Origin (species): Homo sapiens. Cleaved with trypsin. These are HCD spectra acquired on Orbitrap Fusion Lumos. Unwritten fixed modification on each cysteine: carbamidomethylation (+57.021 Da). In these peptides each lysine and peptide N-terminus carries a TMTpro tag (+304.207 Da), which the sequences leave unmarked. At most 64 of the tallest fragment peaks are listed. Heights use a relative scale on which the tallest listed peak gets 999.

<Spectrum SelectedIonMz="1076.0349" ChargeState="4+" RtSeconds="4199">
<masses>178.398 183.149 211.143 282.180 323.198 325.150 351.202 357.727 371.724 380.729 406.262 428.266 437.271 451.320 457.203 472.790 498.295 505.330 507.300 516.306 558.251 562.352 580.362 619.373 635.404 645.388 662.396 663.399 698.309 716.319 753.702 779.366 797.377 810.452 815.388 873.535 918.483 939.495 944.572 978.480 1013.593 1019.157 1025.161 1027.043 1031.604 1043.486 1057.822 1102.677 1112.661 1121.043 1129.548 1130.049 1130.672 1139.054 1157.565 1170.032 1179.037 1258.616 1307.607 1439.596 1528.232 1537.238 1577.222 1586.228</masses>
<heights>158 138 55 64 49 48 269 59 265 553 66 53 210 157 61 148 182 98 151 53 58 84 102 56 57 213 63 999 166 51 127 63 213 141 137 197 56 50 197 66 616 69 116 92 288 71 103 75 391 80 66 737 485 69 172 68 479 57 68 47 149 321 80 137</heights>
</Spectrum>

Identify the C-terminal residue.
Lysine [K].

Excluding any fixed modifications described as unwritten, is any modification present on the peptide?
Yes. Reportable: phosphorylation on S25.

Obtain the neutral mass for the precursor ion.
Take the m/z, subtract 1.00728, multiply what remains by 4, and you get 4300.110 Da.

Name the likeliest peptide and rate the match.
TVGTPIASVPGSTNTGTVPGSEKDS(ph)DSMETEEK (good, 85%); else TVGTPIASVPGSTNTGTVPGS(ph)EKDSDSMETEEK (speculative, 10%)

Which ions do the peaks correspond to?
mz,ion
451.32,y1
580.36,y2
810.45,y4
939.50,y5
1157.57,y7
1439.60,y9
1179.04,y15(2+)
1307.61,y18(2+)
1586.23,y24(2+)
1057.82,y24(3+)
406.26,b1
505.33,b2
562.35,b3
663.40,b4
873.54,b6
944.57,b7
1031.60,b8
1130.67,b9
1130.05,y15-98(2+)
1170.03,y15-18(2+)
1258.62,y18-98(2+)
1537.24,y24-98(2+)
1577.22,y24-18(2+)
645.39,b4-18
1013.59,b8-18
1112.66,b9-18
635.40,a4
1102.68,a9
183.15,int(PI-28)
211.14,int(PI)
282.18,int(PIA)
457.20,int(PGSTN)
558.25,int(PGSTNT)
918.48,int(PGSEKD)

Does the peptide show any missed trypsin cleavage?
Uncut after K23; total 1.

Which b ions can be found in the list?
b1, b2, b3, b4, b6, b7, b8 and b9.

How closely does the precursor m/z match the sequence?
Theoretical m/z = 1076.0355, thus error = -0.5 ppm.